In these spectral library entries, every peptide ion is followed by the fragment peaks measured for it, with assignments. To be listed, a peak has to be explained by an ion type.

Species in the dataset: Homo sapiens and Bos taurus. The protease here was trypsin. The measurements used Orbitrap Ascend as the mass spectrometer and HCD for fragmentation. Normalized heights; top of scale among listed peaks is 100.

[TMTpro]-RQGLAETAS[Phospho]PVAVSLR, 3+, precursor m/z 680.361
158.091 = 3 y1-NH3, 169.133 = 3 internal-PV-CO, 175.117 = 13 y1
197.127 = 4 internal-PV, 305.213 = 7 tag ion, 375.233 = 3 y3
474.300 = 4 y4, 480.279 = 7 b6^2+, 530.804 = 6 b7^2+
545.335 = 8 y5, 566.322 = 5 b8^2+, 600.830 = 34 b9-H3PO4^2+
629.366 = 4 b3-NH3, 647.706 = 100 prec-H3PO4^3+, 698.892 = 3 b11-H3PO4^2+
734.411 = 5 b12-H3PO4^2+, 741.455 = 31 y7, 810.479 = 3 y8-H3PO4
881.513 = 5 y9-H3PO4, 883.999 = 3 b15-H3PO4^2+, 982.561 = 4 y10-H3PO4
Conf.: 0.99

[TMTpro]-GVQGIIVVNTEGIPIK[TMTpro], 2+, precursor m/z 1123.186
305.212 = 5 tag ion, 362.239 = 4 b1, 451.316 = 30 y1
461.300 = 8 b2, 589.360 = 11 b3, 646.371 = 10 b4
661.449 = 100 y3, 731.462 = 6 a5, 759.462 = 26 b5
774.539 = 3 y4, 831.555 = 7 y5, 872.540 = 26 b6
971.610 = 30 b7, 1061.649 = 4 y7, 1070.676 = 22 b8
1175.685 = 14 y8, 1184.713 = 8 b9, 1285.747 = 5 b10
1373.819 = 9 y10, 1414.807 = 8 b11, 1471.828 = 12 b12
1486.891 = 5 y11, 1584.909 = 42 b13, 1795.028 = 5 b15
Conf.: 0.99